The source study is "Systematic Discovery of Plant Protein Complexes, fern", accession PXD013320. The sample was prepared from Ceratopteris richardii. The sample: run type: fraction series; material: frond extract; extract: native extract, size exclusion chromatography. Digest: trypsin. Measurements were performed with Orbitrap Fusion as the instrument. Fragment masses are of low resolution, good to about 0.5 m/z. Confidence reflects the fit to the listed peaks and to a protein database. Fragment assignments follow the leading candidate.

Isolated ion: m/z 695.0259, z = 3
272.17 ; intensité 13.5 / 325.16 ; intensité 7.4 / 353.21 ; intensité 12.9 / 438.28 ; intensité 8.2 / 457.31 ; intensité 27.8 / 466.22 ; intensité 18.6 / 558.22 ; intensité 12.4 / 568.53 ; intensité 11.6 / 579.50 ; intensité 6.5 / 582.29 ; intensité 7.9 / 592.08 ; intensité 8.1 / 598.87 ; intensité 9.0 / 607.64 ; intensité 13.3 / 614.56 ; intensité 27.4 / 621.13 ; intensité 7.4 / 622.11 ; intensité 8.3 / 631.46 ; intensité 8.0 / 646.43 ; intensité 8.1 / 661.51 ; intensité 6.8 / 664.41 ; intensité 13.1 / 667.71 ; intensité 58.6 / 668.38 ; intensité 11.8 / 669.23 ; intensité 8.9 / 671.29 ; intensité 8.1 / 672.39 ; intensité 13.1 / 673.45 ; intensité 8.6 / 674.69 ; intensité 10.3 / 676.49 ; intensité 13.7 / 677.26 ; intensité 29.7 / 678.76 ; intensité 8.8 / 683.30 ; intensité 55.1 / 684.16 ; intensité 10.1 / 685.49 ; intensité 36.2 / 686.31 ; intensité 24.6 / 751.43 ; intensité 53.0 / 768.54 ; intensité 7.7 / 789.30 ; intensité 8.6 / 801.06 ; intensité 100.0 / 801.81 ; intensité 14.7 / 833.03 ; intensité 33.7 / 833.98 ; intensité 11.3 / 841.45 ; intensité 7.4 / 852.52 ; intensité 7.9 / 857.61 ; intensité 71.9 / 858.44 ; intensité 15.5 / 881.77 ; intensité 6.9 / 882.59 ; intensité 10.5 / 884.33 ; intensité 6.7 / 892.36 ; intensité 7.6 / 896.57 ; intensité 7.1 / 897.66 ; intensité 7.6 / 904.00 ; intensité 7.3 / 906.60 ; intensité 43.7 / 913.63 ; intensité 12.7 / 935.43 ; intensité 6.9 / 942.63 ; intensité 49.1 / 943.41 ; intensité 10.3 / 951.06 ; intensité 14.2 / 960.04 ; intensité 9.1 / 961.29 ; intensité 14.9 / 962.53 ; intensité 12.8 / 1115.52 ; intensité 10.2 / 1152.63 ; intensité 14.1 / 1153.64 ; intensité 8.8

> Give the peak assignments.
913.63: y8 | 1115.52: y10 +SD | 558.22: y10(2+) | 751.43: y13(2+) +TWV | 801.06: y14(2+) +V | 857.61: y15(2+) +I | 942.63: y17(2+) +GL | 582.29: b6 | 683.30: b7 +T | 896.57: y8-NH3 | 353.21: b4-NH3 | 466.22: b5-NH3 | 852.52: b8-NH3 | 1152.63: b11-H2O | 960.04: b18-H2O(2+) | 841.45: a8 | 457.31: y4-H2O or y8(2+) | 684.16: b7 13C | 1153.64: b11-H2O 13C

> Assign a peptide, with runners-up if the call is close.
QAGLIVTWVSDPM(+15.99)HGNTIK
Estimated confidence: secure
Competing matches: none found

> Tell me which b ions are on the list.
b6 and b7.